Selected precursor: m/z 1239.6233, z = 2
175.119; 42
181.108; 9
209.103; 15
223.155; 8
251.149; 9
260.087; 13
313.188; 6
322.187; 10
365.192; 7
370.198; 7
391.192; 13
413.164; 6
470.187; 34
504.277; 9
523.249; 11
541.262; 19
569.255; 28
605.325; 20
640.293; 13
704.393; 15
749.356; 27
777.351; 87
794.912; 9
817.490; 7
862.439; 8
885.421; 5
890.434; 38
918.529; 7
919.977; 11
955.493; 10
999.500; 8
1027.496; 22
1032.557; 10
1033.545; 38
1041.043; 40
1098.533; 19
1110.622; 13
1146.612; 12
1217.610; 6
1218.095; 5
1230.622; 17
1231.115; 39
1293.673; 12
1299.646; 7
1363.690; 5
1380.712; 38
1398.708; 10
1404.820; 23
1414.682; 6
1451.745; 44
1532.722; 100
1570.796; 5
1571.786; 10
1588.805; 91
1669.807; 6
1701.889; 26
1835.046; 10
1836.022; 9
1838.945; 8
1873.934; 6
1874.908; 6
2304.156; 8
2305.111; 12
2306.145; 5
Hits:
* (-17.03)-QVSDGVAHIHASFNNTIVTITDR	secure, 99%
Mods: cyclisation to pyroglutamate on the N-terminus
Chemical formula: C107H168N32O36
Error: +0.9 ppm
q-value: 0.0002
Order not fixed by the main ion series: Q1-D4, T16-I17, T21-D22
Fragment annotation: y1+ at 175.119 | y3+ at 391.192 | y4+ at 504.277 | y5+ at 605.325 | y6+ at 704.393 | y8+ at 918.529 | y9+ at 1032.557 | y10+ at 1146.612 | y11+ at 1293.673 | y12+ at 1380.712 | y13+ at 1451.745 | y14+ at 1588.805 | y14++ at 794.912 | y15+ at 1701.889 | y16+ at 1838.945 | y16++ at 919.977 | y17++ at 955.493 | y19++ at 1033.545 | b4+ at 413.164 | b5+ at 470.187 | b6+ at 569.255 | b7+ at 640.293 | b8+ at 777.351 | b9+ at 890.434 | b10+ at 1027.496 | b11+ at 1098.533 | b18+ at 1873.934 | y12-NH3+ at 1363.690 | y14-H2O+ at 1570.796 | y14-NH3+ at 1571.786 | b11-NH3++ at 541.262 | a8+ at 749.356 | a9+ at 862.439 | a10+ at 999.500 | p-H2O++ at 1230.622 | p-NH3++ at 1231.115 | AH-CO internal at 181.108 | AH internal at 209.103 | HI-CO internal at 223.155 | HI internal at 251.149 | SDG internal at 260.087 | AHI internal at 322.187 | GVAH internal at 365.192

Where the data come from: Sample conditions: method: data-dependent acquisition. Proteins were proteolysed with trypsin. The data were collected using HCD fragmentation.